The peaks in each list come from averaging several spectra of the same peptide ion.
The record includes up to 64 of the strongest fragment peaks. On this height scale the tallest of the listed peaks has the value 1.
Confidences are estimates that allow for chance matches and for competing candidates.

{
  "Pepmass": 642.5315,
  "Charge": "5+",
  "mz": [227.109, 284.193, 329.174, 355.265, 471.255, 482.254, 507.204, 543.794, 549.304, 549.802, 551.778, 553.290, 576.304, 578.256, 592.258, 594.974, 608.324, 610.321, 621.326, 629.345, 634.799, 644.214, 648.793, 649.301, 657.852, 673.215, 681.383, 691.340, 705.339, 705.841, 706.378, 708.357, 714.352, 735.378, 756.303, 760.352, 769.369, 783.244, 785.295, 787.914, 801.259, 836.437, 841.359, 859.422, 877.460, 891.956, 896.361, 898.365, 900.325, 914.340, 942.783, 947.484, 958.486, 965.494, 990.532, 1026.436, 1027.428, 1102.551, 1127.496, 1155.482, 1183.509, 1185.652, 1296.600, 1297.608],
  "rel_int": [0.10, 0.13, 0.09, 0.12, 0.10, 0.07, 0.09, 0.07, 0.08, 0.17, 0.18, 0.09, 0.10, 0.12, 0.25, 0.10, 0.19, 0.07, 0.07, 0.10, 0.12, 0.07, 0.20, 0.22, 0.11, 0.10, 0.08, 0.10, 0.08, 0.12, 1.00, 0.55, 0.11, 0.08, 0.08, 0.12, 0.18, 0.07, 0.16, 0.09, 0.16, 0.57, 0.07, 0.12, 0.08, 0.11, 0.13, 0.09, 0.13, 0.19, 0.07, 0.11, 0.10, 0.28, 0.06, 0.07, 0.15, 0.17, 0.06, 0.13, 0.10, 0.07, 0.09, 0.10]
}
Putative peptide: LGLVEC[Carbamidomethyl]MNHELLQPYPVLHEKPGDLVAH (prob. 99%)
Molecular formula: C144H226N38O41S2
Explained intensity: 52%
Backbone bonds with an ion: 14 of 27
Ions assigned: 227.109 [y2], 708.357 [y7], 965.494 [y9], 1102.551 [y10], 551.778 [y10²⁺], 608.324 [y11²⁺], 657.852 [y12²⁺], 706.378 [y13²⁺], 471.255 [y13³⁺], 787.914 [y14²⁺], 942.783 [y24³⁺], 284.193 [b3], 1183.509 [b10], 592.258 [b10²⁺], 1296.600 [b11], 648.793 [b11²⁺], 705.339 [b12²⁺], 769.369 [b13²⁺], 947.484 [y9-H2O], 891.956 [y16-NH3²⁺], 482.254 [int PGDLV], 553.290 [int PGDLVA], 576.304 [int PVLHE], 649.301 [b11²⁺ iso1], 705.841 [b12²⁺ iso1], 1297.608 [b11 iso1]

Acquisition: Material from Zea mays was analysed. The fragmentation method was CID.